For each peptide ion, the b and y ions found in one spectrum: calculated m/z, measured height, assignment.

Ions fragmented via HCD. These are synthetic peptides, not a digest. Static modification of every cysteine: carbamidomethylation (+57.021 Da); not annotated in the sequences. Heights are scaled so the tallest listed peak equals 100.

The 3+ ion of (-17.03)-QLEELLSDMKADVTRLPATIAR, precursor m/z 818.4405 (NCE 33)
175.119	6	y1
225.123	11	b2
354.166	30	b3
483.209	51	b4
499.809	1	y9 2+
549.343	21	y10 2+
596.293	16	b5
606.857	4	y11 2+
628.378	5	y6
642.375	11	y12 2+
706.423	11	y13 2+
709.377	3	b6
741.462	2	y7
771.943	25	y14 2+
829.456	24	y15 2+
872.972	100	y16 2+
929.514	66	y17 2+
986.056	18	y18 2+
1050.578	6	y19 2+
1356.635	2	b12

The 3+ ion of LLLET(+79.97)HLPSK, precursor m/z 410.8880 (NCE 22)
147.113	4	y1
227.175	17	b2
234.145	1	y2
331.198	10	y3
381.681	1	y6 2+
444.282	2	y4
446.202	5	y7 2+
502.744	100	y8 2+
559.286	44	y9 2+
581.341	1	y5
762.355	1	y6
787.375	2	b6
891.397	2	y7

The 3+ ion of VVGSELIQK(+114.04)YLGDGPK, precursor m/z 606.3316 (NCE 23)
199.144	18	b2
301.187	2	y3
473.235	3	y5
496.264	2	y8 2+
560.293	2	y9 2+
585.324	1	b6
586.320	2	y6
616.835	2	y10 2+
673.377	2	y11 2+
698.408	1	b7
737.899	2	y12 2+
749.383	3	y7
781.415	3	y13 2+
809.925	100	y14 2+
859.460	13	y15 2+
991.521	1	y8
1119.579	2	y9

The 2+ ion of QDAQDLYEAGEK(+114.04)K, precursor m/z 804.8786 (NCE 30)
147.113	8	y1
244.093	34	b2
315.130	45	b3
389.251	35	y2
443.188	6	b4
518.293	9	y3
558.215	9	b5
575.315	46	y4
646.352	60	y5
671.299	5	b6
683.336	4	y11 2+
740.849	4	y12 2+
775.394	70	y6
938.458	100	y7
1051.542	45	y8
1166.569	57	y9
1220.507	5	b11
1294.627	12	y10
1365.664	16	y11
1480.691	4	y12

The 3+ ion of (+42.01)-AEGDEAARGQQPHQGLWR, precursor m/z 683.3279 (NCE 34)
175.119	28	y1
243.098	24	b2
300.119	9	b3
361.198	6	y2
398.714	15	y6 2+
415.146	4	b4
447.241	25	y7 2+
474.282	3	y3
531.304	42	y4
544.189	4	b5
578.255	3	b11 2+
603.810	4	y10 2+
659.362	43	y5
681.861	6	y11 2+
695.311	5	b13 2+
717.379	12	y12 2+
752.898	36	y13 2+
759.340	3	b14 2+
787.851	3	b15 2+
796.421	25	y6
817.419	45	y14 2+
842.364	4	b8
844.393	4	b16 2+
874.932	24	y15 2+
893.474	58	y7
903.443	100	y16 2+
967.964	34	y17 2+
1027.444	15	b10
1155.503	28	b11
1206.613	5	y10

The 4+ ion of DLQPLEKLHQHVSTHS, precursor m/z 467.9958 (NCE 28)
106.050	2	y1
229.118	13	b2
243.109	1	y2
334.162	2	y6 2+
357.177	4	b3
431.188	5	y4
466.720	4	y8 2+
472.585	4	y12 3+
504.935	100	y13 3+
523.262	2	y9 2+
530.257	4	y5
542.958	4	b14 3+
547.622	4	y14 3+
585.316	2	y15 3+
587.310	4	y10 2+
588.644	5	b15 3+
651.831	10	y11 2+
667.316	4	y6
708.373	7	y12 2+
756.900	4	y13 2+

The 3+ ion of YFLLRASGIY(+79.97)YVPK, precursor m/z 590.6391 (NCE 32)
147.113	10	y1
244.166	100	y2
311.139	21	b2
343.234	3	y3
424.223	2	b3
431.709	1	y6 2+
506.297	2	y4
617.305	6	y10 2+
632.810	3	b10 2+
673.847	21	y11 2+
730.389	80	y12 2+
749.327	6	y5
764.445	1	b6
803.923	35	y13 2+
851.477	2	b7
908.499	4	b8
919.432	3	y7
1021.583	3	b9
1077.502	2	y9
1264.613	7	b10